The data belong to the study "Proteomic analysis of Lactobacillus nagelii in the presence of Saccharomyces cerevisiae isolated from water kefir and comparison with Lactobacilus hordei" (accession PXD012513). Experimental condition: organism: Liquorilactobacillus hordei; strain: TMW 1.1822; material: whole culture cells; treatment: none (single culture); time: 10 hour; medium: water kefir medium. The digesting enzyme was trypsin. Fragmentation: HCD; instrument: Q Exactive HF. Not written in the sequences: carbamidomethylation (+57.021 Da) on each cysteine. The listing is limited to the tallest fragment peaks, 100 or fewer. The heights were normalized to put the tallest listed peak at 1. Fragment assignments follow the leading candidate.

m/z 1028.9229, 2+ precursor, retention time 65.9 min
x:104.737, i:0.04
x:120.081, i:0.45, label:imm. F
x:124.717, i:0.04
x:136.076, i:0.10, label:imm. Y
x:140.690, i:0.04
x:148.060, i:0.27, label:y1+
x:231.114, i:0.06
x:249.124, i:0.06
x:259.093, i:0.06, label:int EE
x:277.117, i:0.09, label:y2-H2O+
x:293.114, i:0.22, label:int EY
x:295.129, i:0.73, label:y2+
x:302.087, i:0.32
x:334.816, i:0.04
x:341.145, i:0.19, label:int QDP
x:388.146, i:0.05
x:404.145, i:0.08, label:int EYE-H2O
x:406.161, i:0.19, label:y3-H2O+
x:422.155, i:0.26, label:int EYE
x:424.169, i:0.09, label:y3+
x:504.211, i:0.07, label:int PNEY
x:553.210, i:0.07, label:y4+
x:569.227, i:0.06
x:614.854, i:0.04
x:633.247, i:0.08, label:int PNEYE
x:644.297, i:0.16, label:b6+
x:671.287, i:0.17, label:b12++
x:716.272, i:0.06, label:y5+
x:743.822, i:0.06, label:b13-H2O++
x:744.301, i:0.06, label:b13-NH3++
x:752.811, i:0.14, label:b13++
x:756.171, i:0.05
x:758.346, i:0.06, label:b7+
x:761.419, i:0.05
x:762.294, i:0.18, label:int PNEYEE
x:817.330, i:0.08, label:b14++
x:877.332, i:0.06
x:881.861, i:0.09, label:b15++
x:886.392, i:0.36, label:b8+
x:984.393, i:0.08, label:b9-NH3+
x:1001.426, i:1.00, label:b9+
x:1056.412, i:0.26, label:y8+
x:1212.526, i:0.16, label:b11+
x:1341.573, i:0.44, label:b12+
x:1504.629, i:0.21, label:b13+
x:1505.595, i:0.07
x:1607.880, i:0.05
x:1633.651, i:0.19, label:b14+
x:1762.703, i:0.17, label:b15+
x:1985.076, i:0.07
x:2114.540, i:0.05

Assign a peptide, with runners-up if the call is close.
#1 SDGRIDNQDPNEYEEFE | 99%

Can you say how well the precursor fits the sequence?
Compared with the calculated m/z (1028.9220), the error amounts to +0.9 ppm.

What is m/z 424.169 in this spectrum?
m/z 424.169 represents y3+, namely the last 3 residues (EFE), charge 1+.

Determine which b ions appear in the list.
b6, b7, b8, b9, b11, b12, b13, b14 and b15.